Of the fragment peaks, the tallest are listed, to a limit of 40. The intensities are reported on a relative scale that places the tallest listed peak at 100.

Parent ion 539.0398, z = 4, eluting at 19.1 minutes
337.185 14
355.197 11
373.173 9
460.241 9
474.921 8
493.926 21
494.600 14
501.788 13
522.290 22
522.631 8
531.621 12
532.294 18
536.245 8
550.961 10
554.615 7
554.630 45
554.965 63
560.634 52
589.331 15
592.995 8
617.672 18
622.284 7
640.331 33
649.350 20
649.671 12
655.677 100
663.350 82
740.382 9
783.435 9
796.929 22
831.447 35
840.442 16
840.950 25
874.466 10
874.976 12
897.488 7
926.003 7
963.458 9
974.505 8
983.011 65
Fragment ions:
355.197 int(PGLS)
373.173 int(SIGD)
474.921 b(12)(3+)
493.926 b(13)(3+)
501.788 b(8)(2+)
531.621 b(14)(3+)
536.245 b(4)
560.634 b(15)(3+)
640.331 y(13)(2+)
655.677 b(18)(3+)
663.350 b(11)(2+)
740.382 b(13)(2+)
796.929 b(14)(2+)
831.447 b(15)-H2O(2+)
840.442 b(15)(2+)
840.950 b(15)(2+)+i
874.466 b(7)
974.505 b(18)-NH3(2+)
983.011 b(18)(2+)
Top candidate: SEYRPKIKGEHPGLSIGDVA [fairly high, 90%]
Chemical formula: C95H153N27O30; Calculated mass: 2152.1277 Da; Mass error: +1.1 ppm; Matched intensity: 62%; Backbone bonds with an ion: 9 of 19; Taxon: Mus musculus; Residues the ladder does not order: S1-R4, P5-I7, G9-H11, I16-D18, V19-A20

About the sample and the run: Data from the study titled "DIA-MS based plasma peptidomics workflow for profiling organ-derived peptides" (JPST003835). Sample: Mus musculus. Sample conditions: material: kidney; extract: endogenous peptide extract. The peptides under study were measured in the absence of a protease digestion step. The peptides were measured on timsTOF HT.